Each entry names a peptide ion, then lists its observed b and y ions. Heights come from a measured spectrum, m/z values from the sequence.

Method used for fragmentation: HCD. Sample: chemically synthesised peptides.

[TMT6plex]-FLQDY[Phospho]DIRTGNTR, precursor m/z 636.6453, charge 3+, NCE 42
175.119	270	y1
276.167	40	y2
352.694	60	y6 2+
377.239	290	b1
390.210	20	y3
409.236	999	y7 2+
447.231	130	y4
466.749	20	y8 2+
490.323	190	b2
548.279	320	y5
588.264	80	y9 2+
618.381	100	b3
645.777	20	y10 2+
680.829	20	b8 2+
733.408	240	b4
766.349	20	y12 2+
816.885	20	b11 2+
817.464	20	y7
867.409	20	b12 2+
976.438	20	b5
1091.465	100	b6

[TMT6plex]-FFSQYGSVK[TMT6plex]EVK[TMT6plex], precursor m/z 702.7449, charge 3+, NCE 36
376.276	911	y1
377.239	838	b1
475.344	514	y2
481.326	353	y4 2+
524.307	485	b2
530.860	250	y5 2+
574.376	220	y6 2+
602.887	529	y7 2+
604.387	470	y3
611.339	309	b3
684.419	588	y8 2+
739.398	573	b4
748.448	250	y9 2+
751.924	367	b9 2+
791.964	720	y10 2+
816.445	646	b10 2+
865.498	999	y11 2+
902.461	309	b5
959.482	176	b6
961.645	279	y4
1046.514	279	b7
1060.713	73	y5
1145.583	176	b8
1147.745	73	y6
1204.767	250	y7
1367.830	132	y8
1495.888	29	y9

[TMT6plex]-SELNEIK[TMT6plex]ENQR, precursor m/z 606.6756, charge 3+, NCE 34
175.119	749	y1
303.178	125	y2
317.202	250	b1
417.220	624	y3
446.245	624	b2
508.806	749	y6 2+
546.263	125	y4
559.329	375	b3
573.327	125	y7 2+
630.349	250	y8 2+
636.882	874	b7 2+
673.372	375	b4
686.891	500	y9 2+
701.403	999	b8 2+
751.412	250	y10 2+
758.425	624	b9 2+
802.414	749	b5
822.454	999	b10 2+

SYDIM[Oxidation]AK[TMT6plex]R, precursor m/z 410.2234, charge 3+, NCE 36
175.119	999	y1
251.103	166	b2
266.692	83	y2 2+
302.211	208	y3 2+
366.130	42	b3
375.728	83	y4 2+
432.270	291	y5 2+
489.784	708	y6 2+
571.315	83	y7 2+